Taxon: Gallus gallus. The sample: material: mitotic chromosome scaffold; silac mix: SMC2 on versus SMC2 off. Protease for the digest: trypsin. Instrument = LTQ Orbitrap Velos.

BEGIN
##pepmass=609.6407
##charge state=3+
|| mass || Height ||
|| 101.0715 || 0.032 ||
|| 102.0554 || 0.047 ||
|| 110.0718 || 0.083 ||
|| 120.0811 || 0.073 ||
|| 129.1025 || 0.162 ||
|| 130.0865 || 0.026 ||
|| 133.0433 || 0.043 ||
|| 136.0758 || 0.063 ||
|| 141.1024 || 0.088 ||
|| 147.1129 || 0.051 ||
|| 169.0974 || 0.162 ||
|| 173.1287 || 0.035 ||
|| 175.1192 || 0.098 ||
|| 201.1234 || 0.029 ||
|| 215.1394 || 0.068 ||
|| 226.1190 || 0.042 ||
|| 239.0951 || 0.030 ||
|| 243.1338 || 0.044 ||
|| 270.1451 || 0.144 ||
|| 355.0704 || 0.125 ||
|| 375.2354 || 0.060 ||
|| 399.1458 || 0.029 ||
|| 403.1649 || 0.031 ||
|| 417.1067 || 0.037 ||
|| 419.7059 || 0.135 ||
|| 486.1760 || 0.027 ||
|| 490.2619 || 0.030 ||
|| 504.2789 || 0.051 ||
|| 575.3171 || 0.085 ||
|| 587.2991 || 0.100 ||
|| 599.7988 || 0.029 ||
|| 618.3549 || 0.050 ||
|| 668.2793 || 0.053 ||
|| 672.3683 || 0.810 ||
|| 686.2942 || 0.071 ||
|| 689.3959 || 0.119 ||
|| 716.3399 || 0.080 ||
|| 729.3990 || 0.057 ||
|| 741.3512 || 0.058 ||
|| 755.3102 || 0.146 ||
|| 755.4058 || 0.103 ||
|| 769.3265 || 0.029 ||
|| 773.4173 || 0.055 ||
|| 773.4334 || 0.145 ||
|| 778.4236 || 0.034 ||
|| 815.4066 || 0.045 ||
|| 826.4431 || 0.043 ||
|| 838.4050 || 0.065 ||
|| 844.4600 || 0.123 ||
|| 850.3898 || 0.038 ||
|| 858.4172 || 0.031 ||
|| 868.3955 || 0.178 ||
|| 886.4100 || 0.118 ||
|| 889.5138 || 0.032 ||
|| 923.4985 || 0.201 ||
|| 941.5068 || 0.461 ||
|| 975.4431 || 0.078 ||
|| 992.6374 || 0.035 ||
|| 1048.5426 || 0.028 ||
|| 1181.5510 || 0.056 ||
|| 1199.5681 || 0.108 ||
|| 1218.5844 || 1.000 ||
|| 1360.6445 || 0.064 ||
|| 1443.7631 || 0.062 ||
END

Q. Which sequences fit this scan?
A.
1. TC[Carbamidomethyl]HSTVSLPATPAETVR (confident, 99%)

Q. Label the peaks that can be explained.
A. 672.3683 y(6) | 941.5068 y(9) | 923.4985 y(9)-H2O | 868.3955 b(8)-H2O | 169.0974 internal PA | 755.3102 b(7)-H2O | 270.1451 internal PAT | 844.4600 y(8) | 886.4100 b(8) | 755.4058 y(7)-H2O | 175.1192 y(1) | 141.1024 internal PA-CO | 575.3171 y(5) | 110.0718 imm(H) | 686.2942 b(6) | 375.2354 y(3) | 773.4173 y(7) | 668.2793 b(6)-H2O | 504.2789 y(4) | 102.0554 imm(E) | 826.4431 y(8)-H2O | 133.0433 imm(C(cam)) | 173.1287 internal TV-CO | 858.4172 a(8) | 399.1458 b(3) | 201.1234 internal TV | 486.1760 b(4)

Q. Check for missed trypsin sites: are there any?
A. No, none.

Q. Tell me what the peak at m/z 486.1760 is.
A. The ion b(4) gives the peak at m/z 486.1760; it corresponds to the first 4 residues (TCHS), charge 1+.

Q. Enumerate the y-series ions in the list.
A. y1, y3, y4, y5, y6, y7, y8 and y9.

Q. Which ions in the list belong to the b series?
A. b3, b4, b6 and b8.